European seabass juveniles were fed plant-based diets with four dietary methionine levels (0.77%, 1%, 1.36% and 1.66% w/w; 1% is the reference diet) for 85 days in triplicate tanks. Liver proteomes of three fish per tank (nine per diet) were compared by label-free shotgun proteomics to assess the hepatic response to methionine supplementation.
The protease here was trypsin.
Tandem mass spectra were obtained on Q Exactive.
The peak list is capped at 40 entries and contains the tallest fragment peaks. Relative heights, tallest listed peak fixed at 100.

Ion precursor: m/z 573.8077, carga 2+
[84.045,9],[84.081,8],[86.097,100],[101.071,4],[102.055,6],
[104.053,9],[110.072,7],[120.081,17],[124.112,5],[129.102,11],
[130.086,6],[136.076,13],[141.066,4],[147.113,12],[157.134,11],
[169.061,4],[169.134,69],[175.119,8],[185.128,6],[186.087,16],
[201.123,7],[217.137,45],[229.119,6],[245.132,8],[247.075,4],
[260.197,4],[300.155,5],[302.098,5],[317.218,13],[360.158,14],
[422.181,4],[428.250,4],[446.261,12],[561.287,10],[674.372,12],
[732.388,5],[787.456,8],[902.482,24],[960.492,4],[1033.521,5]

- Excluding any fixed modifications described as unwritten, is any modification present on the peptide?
  No.

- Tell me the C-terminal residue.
  Lysine, K.

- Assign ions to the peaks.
  y1 +K 147.11 | y2 +L 260.20 | y3 +G 317.22 | y4 +E 446.26 | y5 +D 561.29 | y6 +L 674.37 | y7 +L 787.46 | y8 +D 902.48 | y9 +M 1033.52 | b2 +LM 245.13 | b3 +D 360.16 | y1-18 129.10 | y1-17 130.09 | y4-18 428.25 | a2 217.14 | DL-28 internal 201.12 | DL internal 229.12 | MD internal 247.08 | EGL internal 300.16 | DEG internal 302.10 | imm. E-18 84.05 | imm. K-17 84.08 | imm. L/I 86.10 | imm. E 102.06 | imm. M 104.05

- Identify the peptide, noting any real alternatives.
    LMDLLDEGLK (high)

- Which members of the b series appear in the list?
  b2 and b3.